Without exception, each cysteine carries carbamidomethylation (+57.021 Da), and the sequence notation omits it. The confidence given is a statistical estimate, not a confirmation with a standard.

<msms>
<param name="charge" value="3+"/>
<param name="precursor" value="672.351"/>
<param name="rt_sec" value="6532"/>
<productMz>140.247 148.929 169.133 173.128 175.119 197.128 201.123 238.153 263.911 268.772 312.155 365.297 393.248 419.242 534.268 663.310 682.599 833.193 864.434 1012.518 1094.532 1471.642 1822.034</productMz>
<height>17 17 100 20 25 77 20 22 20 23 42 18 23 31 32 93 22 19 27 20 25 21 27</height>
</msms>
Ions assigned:
mz,ion
169.13,a2
663.31,y5
197.13,b2
534.27,y4
419.24,y3
175.12,y1
393.25,b4
201.12,VT internal
173.13,VT-CO internal
Candidate peptides:
* PVPVITSEVTESLEDMIR, probability 90%
Molecular formula: C87H147N21O31S
Calculated mass: 2014.0293 Da
Explained intensity: 57%
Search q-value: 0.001
Taxon: Saccharomyces cerevisiae
Order taken from the database: P1-V2, P3-V4, I5-L13, M16-I17

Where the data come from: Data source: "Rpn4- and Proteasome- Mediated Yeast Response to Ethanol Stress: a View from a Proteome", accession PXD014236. The analysed material came from Saccharomyces cerevisiae. Sample details: medium: YPD. Proteins were digested with trypsin. The mass spectrometer was Q Exactive HF.